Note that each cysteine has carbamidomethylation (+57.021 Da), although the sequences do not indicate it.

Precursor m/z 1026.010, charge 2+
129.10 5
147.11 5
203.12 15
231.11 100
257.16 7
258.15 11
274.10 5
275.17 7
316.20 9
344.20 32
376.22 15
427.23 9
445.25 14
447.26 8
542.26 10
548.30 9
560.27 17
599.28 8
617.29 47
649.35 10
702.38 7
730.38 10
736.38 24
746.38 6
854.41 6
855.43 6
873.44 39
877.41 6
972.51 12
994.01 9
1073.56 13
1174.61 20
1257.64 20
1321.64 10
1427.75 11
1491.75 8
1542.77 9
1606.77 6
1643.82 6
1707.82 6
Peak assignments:
* 147.11 = y1
* 275.17 = y2
* 376.22 = y3
* 447.26 = y4
* 548.30 = y5
* 649.35 = y6
* 736.38 = y7
* 873.44 = y8
* 972.51 = y9
* 1073.56 = y10
* 1174.61 = y11
* 1321.64 = y12
* 1491.75 = y14
* 746.38 = y14^2
* 1606.77 = y15
* 1707.82 = y16
* 854.41 = y16^2
* 231.11 = b2
* 344.20 = b3
* 445.25 = b4
* 560.27 = b5
* 617.29 = b6
* 730.38 = b7
* 877.41 = b8
* 129.10 = y1-H2O
* 257.16 = y2-H2O
* 258.15 = y2-NH3
* 855.43 = y8-H2O
* 1257.64 = y12-CH4SO
* 1427.75 = y14-CH4SO
* 1542.77 = y15-CH4SO
* 1643.82 = y16-CH4SO
* 427.23 = b4-H2O
* 542.26 = b5-H2O
* 599.28 = b6-H2O
* 203.12 = a2
* 316.20 = a3
* 702.38 = a7
* 994.01 = p-CH4SO^2
* 274.10 = internal TDG
First choice: [Delta:H(2)C(2)]-FGITDGLM[Oxidation]TTVHSTTATQK (prob. 90%)
Modified residues: an acetaldehyde adduct on the N-terminus and oxidation on M8 | Theoretical neutral mass: 2050.0041 Da | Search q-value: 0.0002 | Neutral mass: 2050.005 Da | Order not fixed by the main ion series: F1-G2

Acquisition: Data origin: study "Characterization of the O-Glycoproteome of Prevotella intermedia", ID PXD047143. Species: Prevotella intermedia ATCC 25611 = DSM 20706. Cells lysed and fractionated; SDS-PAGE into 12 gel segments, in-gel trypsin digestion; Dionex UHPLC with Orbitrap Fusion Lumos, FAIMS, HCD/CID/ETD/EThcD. Sample conditions: strain: ATCC 25611. Digestion of the proteins employed trypsin. The experiment used Orbitrap Fusion Lumos as its mass spectrometer.